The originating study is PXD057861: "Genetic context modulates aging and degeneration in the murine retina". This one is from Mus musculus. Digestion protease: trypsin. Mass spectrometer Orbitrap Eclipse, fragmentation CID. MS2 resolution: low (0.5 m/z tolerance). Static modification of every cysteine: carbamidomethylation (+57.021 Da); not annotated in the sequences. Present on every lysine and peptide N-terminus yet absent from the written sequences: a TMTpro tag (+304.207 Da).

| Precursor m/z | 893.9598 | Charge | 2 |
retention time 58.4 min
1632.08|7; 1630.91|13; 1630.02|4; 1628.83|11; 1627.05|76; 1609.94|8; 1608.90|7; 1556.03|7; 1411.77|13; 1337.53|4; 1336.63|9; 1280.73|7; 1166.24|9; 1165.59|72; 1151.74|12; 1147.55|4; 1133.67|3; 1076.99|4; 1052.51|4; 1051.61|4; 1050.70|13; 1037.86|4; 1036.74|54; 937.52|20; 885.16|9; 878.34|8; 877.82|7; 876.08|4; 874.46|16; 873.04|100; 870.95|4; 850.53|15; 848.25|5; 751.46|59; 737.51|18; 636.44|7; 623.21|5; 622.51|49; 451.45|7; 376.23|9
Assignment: AMEDGEIDGNK
Certainty: high
Next best: -
PTMs: only the fixed ones; Chemical formula: C62[13C]14H125N15[15N]4O27S; Theoretical neutral mass: 1785.9064 Da; Measured neutral mass: 1785.905 Da; Peptide ends: one end was not made by the enzyme; Residues whose order the peaks leave open: G5-E6, G9-N10
Peak assignments: 376.23 b1, 451.45 y1, 622.51 y3, 636.44 b3, 737.51 y4, 751.46 b4, 850.53 y5, 885.16 precursor-H2O^2+, 937.52 b6, 1036.74 y7, 1037.86 y7 isotope, 1050.70 b7, 1051.61 b7 isotope, 1133.67 y8-H2O, 1147.55 b8-H2O, 1151.74 y8, 1165.59 b8, 1280.73 y9, 1336.63 b10, 1337.53 b10 isotope, 1411.77 y10